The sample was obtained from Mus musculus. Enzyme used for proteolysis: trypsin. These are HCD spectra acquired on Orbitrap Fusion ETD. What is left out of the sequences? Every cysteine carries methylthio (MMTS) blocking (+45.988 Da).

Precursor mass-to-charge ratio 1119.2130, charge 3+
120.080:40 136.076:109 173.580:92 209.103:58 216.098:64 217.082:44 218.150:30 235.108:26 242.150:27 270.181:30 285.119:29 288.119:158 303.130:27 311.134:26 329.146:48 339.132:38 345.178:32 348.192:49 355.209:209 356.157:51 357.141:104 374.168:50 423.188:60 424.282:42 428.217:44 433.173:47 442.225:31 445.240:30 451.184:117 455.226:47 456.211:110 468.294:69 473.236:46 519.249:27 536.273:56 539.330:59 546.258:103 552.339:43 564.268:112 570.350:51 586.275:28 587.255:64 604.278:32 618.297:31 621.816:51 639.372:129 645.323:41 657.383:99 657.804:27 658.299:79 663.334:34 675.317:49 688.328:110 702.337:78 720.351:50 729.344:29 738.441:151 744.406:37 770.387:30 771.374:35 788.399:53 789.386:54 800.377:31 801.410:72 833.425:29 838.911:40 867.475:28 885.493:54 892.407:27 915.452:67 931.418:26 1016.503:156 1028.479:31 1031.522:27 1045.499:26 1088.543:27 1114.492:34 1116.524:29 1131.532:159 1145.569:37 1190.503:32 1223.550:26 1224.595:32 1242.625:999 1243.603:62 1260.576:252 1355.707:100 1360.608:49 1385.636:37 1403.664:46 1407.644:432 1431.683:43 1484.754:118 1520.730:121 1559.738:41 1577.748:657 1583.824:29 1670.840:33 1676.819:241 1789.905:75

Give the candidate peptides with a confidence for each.
  QSSAVMALQEASEAYLVGLFEDTNLCAIHAK, fairly confident

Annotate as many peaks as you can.
y2 at 218.150, y3 at 355.209, y4 at 468.294, y5 at 539.330, y6 at 688.328, y7 at 801.410, y8 at 915.452, y9 at 1016.503, y10 at 1131.532, y11 at 1260.576, y12 at 1407.644, y13 at 1520.730, y14 at 1577.748, y14++ at 789.386, y15 at 1676.819, y15++ at 838.911, y16 at 1789.905, b2 at 216.098, b3 at 303.130, b4 at 374.168, b5 at 473.236, b6 at 604.278, b7 at 675.317, b8 at 788.399, b10 at 1045.499, b14 at 1403.664, y14-H2O at 1559.738, b3-H2O at 285.119, b4-H2O at 356.157, b4-NH3 at 357.141, b5-H2O at 455.226, b5-NH3 at 456.211, b6-NH3 at 587.255, b8-H2O at 770.387, b8-NH3 at 771.374, b10-NH3 at 1028.479, b14-H2O at 1385.636, a5 at 445.240, internal-HA at 209.103, internal-SE at 217.082, internal-AY at 235.108, internal-LQ at 242.150, internal-LVG at 270.181, internal-EAS at 288.119, internal-QEA-H2O at 311.134, internal-QEA at 329.146, internal-SSAV at 345.178, internal-AYL at 348.192, internal-SEAY at 451.184, imm. F at 120.080, imm. Y at 136.076

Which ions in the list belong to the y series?
y2, y3, y4, y5, y6, y7, y8, y9, y10, y11, y12, y13, y14, y15 and y16.

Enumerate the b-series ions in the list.
b2, b3, b4, b5, b6, b7, b8, b10 and b14.

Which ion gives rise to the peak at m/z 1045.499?
The identity of the m/z 1045.499 peak is b10: the first 10 residues (QSSAVMALQE), charge 1+.

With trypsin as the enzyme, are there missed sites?
None present.